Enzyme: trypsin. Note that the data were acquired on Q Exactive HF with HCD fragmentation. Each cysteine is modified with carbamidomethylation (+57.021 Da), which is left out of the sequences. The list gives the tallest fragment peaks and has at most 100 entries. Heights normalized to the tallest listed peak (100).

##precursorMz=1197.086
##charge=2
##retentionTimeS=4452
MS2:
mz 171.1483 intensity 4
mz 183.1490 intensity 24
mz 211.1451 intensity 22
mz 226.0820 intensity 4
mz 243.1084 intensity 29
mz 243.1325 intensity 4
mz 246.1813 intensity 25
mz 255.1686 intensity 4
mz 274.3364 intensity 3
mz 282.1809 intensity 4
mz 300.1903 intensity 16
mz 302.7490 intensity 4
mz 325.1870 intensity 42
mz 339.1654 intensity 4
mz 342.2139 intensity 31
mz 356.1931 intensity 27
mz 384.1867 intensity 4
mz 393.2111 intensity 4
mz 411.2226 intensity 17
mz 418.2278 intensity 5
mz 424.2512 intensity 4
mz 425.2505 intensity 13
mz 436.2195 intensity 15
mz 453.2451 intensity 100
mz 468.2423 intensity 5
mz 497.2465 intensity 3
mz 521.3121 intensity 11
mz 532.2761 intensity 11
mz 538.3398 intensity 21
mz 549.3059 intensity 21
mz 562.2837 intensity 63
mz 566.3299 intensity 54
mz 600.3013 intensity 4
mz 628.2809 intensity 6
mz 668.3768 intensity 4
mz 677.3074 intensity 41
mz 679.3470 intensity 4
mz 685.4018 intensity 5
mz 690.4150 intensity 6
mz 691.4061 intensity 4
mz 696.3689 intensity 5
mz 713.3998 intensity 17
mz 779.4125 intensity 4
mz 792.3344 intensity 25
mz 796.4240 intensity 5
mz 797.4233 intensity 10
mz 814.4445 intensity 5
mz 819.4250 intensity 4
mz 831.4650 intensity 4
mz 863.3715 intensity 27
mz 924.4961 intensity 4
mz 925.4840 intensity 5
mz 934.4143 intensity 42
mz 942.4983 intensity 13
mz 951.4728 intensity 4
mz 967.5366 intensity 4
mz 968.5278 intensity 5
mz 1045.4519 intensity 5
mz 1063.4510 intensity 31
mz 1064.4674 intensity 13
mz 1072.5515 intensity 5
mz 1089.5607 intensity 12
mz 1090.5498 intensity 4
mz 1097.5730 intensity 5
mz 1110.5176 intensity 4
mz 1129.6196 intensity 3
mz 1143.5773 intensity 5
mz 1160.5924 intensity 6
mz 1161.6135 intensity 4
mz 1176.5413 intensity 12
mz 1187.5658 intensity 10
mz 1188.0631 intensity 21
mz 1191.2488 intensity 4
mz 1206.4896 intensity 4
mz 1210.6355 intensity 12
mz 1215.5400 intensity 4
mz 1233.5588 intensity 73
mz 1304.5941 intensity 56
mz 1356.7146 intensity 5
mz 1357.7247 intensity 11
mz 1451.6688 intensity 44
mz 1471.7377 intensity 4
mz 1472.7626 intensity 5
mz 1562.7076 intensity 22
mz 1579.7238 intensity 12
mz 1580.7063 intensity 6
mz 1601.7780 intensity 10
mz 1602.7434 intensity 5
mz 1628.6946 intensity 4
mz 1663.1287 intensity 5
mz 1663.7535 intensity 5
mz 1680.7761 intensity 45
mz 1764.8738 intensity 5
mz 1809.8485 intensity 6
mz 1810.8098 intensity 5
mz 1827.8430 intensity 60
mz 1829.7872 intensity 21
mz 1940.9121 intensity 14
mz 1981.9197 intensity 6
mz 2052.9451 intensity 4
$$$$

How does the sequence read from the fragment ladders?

The precursor m/z of 1197.086 at charge 2+ translates to a neutral mass of 2392.157 Da.

Start at 19.018 (water plus a proton) and follow the y series from the C-terminus:
y2 246.1813: +227.1635 = perhaps K + V (order unknown)
y4 418.2278: +172.0465 = perhaps D + G (order unknown)
y6 562.2837: +144.0559 = perhaps G + S (order unknown)
y7 677.3074: +115.0237 = D
y8 792.3344: +115.0270 = D
y9 863.3715: +71.0371 = A
y10 934.4143: +71.0428 = A
y11 1063.4510: +129.0367 = E
y12 1176.5413: +113.0903 = L/I
y13 1233.5588: +57.0175 = G
y14 1304.5941: +71.0353 = A
y15 1451.6688: +147.0747 = F
y16 1579.7238: +128.0550 = Q
y17 1680.7761: +101.0523 = T
y18 1827.8430: +147.0669 = F
y19 1940.9121: +113.0691 = L/I
From the last y ion to the intact peptide (MH+): 452.25 = an unassigned stretch

From a start of one proton (1.007), the b ions read from the N-terminal end:
b2 211.1451: +210.1378 = perhaps L/I + P (order unknown)
b3 325.1870: +114.0419 = N
b4 453.2451: +128.0581 = Q
b5 566.3299: +113.0848 = L/I
b6 713.3998: +147.0699 = F
b7 814.4445: +101.0447 = T
b8 942.4983: +128.0538 = Q
b9 1089.5607: +147.0624 = F
b10 1160.5924: +71.0317 = A

Reading, N- to C-terminus: {210.1378}NQLFTQFAGLEAADD{144.0559}{172.0465}{227.1635} (unresolved stretches are given as masses). Read L as L or I.

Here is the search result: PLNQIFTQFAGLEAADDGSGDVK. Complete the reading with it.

The gap of 210.1378 is PL, calculated 210.137.
The gap of 144.0559 is GS, calculated 144.053.
The gap of 172.0465 is GD, calculated 172.048.
The gap of 227.1635 is VK, calculated 227.163.
The peptide's calculated mass is 2392.155 Da.

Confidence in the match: 99%
Peak assignments:
ion	m/z
a2	183.1490
b2	211.1451
internal-NQ	243.1084
internal-LE	243.1325
y2	246.1813
b3	325.1870
internal-LNQ	356.1931
y4	418.2278
a4	425.2505
b4-17	436.2195
b4	453.2451
b5-17	549.3059
y6	562.2837
b5	566.3299
y7	677.3074
a6	685.4018
b6-17	696.3689
b6	713.3998
y8	792.3344
b7-18	796.4240
b7-17	797.4233
b7	814.4445
y9	863.3715
b8-18	924.4961
b8-17	925.4840
y10	934.4143
b8	942.4983
y11-18	1045.4519
y11	1063.4510
b9-17	1072.5515
b9	1089.5607
b10-17	1143.5773
b10	1160.5924
y12	1176.5413
prec-18^2	1188.0631
y13-18	1215.5400
y13	1233.5588
y14	1304.5941
y15	1451.6688
y16-17	1562.7076
y16	1579.7238
y17-17	1663.7535
y17	1680.7761
y18-18	1809.8485
y18-17	1810.8098
y18	1827.8430
y19	1940.9121